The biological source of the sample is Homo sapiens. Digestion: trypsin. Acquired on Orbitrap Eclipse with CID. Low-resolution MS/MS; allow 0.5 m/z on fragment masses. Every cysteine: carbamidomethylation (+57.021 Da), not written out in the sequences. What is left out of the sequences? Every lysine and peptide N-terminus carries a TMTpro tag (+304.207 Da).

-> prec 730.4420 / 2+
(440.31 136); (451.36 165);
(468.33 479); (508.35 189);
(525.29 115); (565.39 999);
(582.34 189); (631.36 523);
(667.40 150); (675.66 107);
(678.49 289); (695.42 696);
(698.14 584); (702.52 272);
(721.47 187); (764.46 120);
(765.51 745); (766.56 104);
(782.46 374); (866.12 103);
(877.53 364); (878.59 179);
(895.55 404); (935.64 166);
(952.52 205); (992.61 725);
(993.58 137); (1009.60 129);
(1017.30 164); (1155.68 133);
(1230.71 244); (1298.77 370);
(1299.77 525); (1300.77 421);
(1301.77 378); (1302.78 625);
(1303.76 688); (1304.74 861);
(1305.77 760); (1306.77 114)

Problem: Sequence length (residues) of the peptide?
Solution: It has 9 residues.

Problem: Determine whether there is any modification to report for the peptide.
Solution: No.

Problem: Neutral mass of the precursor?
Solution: 1458.869 Da, the result of (m/z minus 1.00728) times 2.

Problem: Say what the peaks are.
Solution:
- 451.36: y1
- 508.35: y2
- 565.39: y3
- 678.49: y4
- 765.51: y5
- 878.59: y6
- 935.64: y7
- 992.61: y8
- 468.33: b1
- 525.29: b2
- 582.34: b3
- 695.42: b4
- 782.46: b5
- 895.55: b6
- 952.52: b7
- 1009.60: b8
- 764.46: b5-H2O
- 877.53: b6-H2O
- 440.31: a1
- 667.40: a4
- 721.47: precursor-H2O²⁺
- 766.56: y5 isotope
- 993.58: y8 isotope

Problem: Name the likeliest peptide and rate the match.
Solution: YGGISIGGK (0.99)

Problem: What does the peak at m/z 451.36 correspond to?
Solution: You are looking at y1 at m/z 451.36, which corresponds to the last residue (K), charge 1+.